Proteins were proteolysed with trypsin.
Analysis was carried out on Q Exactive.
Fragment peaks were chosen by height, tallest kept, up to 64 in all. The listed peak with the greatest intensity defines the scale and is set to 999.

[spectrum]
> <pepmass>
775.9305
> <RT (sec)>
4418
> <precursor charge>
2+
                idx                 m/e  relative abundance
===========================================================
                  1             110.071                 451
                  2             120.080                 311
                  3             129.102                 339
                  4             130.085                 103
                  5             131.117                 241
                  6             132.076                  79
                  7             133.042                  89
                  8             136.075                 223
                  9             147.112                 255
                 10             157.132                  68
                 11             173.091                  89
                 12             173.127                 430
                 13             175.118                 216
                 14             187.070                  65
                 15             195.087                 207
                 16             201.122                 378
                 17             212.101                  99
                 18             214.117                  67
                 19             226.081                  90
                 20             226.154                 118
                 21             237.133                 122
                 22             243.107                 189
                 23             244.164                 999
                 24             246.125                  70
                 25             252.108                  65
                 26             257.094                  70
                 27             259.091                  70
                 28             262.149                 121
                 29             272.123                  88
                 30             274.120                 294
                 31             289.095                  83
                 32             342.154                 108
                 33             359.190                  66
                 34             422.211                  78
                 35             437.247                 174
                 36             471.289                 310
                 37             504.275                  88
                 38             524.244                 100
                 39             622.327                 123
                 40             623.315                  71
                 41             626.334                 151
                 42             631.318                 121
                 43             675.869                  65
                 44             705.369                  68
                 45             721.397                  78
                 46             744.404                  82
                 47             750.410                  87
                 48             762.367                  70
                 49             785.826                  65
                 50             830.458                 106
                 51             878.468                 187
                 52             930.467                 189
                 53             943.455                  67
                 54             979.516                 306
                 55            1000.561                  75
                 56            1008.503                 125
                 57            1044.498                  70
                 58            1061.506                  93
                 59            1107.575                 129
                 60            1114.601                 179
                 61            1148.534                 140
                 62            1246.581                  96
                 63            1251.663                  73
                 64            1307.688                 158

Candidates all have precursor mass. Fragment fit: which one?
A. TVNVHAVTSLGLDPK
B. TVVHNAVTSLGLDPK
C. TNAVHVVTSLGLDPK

B, sequence TVVHNAVTSLGLDPK. Number of matched b and y ions: 10 for A, 14 for B and 7 for C.

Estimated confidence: confident
Fragment annotation:
y1 147.112
y2 244.164
y3 359.190
y8 830.458
y10 1000.561
y11 1114.601
y12 1251.663
y12(2+) 626.334
y13(2+) 675.869
b2 201.122
b4 437.247
b6 622.327
b7 721.397
b13 1307.688
y1-H2O 129.102
y1-NH3 130.085
y2-H2O 226.154
a2 173.127
internal VHNA 422.211
H immonium 110.071
Likely co-fragmented peptide: LC[+57.0215]QSMGELC[+57.0215]PNLK (2+), giving b2 274.120, y4 471.289, y5 631.318, y6 744.404, y8 930.467, y9 1061.506, y10 1148.534